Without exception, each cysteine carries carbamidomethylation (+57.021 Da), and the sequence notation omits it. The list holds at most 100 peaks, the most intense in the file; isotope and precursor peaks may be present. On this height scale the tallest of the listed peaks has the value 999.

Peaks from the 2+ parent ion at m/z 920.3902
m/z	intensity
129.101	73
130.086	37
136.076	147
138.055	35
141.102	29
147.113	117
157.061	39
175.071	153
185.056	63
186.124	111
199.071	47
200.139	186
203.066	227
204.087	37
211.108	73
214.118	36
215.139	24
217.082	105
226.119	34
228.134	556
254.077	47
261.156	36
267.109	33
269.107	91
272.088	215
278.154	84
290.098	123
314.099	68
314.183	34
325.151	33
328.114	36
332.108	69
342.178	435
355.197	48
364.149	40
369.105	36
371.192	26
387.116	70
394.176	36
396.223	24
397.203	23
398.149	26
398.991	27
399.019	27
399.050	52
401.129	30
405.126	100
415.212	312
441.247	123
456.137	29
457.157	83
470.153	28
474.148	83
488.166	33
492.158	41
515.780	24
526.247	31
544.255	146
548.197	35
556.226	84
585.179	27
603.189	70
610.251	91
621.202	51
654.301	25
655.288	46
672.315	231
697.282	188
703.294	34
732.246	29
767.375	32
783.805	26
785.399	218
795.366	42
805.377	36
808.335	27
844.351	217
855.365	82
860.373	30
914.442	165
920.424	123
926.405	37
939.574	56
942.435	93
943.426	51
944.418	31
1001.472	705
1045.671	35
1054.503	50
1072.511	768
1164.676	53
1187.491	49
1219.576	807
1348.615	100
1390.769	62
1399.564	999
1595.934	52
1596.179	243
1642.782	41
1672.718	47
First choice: DSSDSEFASEIQEHMK
Confidence in the match: high
PTMs: none
Theoretical neutral mass: 1838.7629 Da
Precursor error: +1.6 ppm
Explained intensity: 51%
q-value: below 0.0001
Observed mass: 1838.766 Da
Fragment ions:
1219.576	y10
1072.511	y9
1001.472	y8
415.212	y3
672.315	y5
203.066	b2
785.399	y6
272.088	b3-H2O
914.442	y7
175.071	a2
544.255	y4
290.098	b3
147.113	y1
217.082	int(SE)
405.126	b4
1348.615	y11
269.107	int(HM)
278.154	y2
474.148	b5-H2O
129.101	y1-H2O
603.189	b6-H2O
387.116	b4-H2O
332.108	int(DSE)
314.099	int(DSE-H2O)
185.056	b2-H2O
621.202	b6
1054.503	y9-H2O
199.071	int(SE-H2O)
655.288	y5-NH3
492.158	b5
364.149	int(SEF)
130.086	y1-NH3
267.109	int(EH)
526.247	y4-H2O
398.149	int(EHM)
371.192	int(EIQ)
654.301	y5-H2O
397.203	y3-H2O

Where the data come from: Source organism: Schistosoma mansoni. Enzyme used for proteolysis: trypsin.